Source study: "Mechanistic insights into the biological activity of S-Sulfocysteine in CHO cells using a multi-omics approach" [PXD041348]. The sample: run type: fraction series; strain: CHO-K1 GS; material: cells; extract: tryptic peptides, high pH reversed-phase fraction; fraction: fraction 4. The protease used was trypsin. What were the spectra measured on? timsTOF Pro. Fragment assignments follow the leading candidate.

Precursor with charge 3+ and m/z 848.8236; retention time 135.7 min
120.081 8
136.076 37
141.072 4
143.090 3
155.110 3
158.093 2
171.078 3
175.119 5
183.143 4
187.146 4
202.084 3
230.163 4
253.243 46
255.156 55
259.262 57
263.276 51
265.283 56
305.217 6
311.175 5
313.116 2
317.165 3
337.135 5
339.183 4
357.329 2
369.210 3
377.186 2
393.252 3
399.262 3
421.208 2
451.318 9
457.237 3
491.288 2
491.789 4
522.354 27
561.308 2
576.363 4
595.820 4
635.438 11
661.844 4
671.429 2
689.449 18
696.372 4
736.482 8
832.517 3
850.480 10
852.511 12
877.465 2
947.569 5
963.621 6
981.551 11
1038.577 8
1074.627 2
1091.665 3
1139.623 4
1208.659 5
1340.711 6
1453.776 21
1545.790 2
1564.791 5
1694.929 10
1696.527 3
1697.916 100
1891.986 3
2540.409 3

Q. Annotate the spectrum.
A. 451.318 -> y1 +K[TMTpro], 522.354 -> y2 +A, 635.438 -> y3 +I, 736.482 -> y4 +T, 963.621 -> y6 +LN, 1091.665 -> y7 +Q, 576.363 -> b3 +[TMTpro]-IGT, 689.449 -> b4 +I, 852.511 -> b5 +Y, 981.551 -> b6 +E, 1038.577 -> b7 +G, 1139.623 -> b8 +T, 1340.711 -> b10 +SN, 1453.776 -> b11 +I, 1694.929 -> b13 +QL, 832.517 -> y5-18, 671.429 -> b4-18, 1564.791 -> b12-17, 1891.986 -> b15-18, 457.237 -> int(QLNT), 136.076 -> immonium Y

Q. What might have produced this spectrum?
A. {"[TMTpro]-IGTIYEGTSNIQLNTIAK[TMTpro]": "99%"}

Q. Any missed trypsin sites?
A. No missed cleavages.